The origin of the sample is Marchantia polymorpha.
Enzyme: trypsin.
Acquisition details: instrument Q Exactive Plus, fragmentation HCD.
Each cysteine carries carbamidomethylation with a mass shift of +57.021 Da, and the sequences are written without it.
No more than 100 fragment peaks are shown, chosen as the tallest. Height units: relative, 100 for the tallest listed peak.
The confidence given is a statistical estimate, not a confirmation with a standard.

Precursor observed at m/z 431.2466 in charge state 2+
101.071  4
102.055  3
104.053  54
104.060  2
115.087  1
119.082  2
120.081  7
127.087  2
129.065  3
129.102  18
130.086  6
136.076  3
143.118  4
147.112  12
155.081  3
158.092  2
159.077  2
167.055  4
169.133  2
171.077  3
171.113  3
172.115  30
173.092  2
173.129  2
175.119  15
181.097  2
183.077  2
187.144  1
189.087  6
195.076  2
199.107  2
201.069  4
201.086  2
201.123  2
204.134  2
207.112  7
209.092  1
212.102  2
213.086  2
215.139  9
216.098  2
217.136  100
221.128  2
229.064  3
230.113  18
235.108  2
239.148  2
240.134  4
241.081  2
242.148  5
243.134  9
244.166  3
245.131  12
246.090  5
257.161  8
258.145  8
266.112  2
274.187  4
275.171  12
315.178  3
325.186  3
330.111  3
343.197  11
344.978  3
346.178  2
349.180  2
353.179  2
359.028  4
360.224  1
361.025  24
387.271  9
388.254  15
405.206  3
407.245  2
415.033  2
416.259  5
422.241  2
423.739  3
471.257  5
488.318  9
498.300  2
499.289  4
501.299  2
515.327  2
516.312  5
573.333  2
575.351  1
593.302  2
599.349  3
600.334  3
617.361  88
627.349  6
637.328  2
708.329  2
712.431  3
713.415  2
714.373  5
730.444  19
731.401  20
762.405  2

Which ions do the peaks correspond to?
y1+ +K	147.11
y2+ +Q	275.17
y3+ +L	388.25
y4+ +Q	516.31
y5+ +T	617.36
y6+ +I	730.44
b2+ +MI	245.13
b3+ +T	346.18
y1-H2O+	129.10
y1-NH3+	130.09
y2-H2O+	257.16
y2-NH3+	258.15
y4-H2O+	498.30
y4-NH3+	499.29
y5-H2O+	599.35
y5-NH3+	600.33
y6-H2O+	712.43
y6-NH3+	713.42
a2+	217.14
prec-H2O++	422.24
internal IT-CO	187.14
internal TQ-H2O	212.10
internal IT	215.14
internal TQ	230.11
internal QL	242.15
internal ITQ-H2O	325.19
internal ITQ	343.20
internal TQLQ	471.26
imm Q	101.07
imm M	104.05

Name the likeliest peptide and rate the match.
  MITQLQK, firm

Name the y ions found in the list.
y1, y2, y3, y4, y5 and y6.

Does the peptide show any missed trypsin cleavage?
No, none.

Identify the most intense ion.
m/z 217.136: a2+, the first 2 residues (MI), charge 1+, minus CO.

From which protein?
3'-5' exonuclease domain-containing protein (AXG93_1860s1420, A0A176VG23), residues 304 to 310.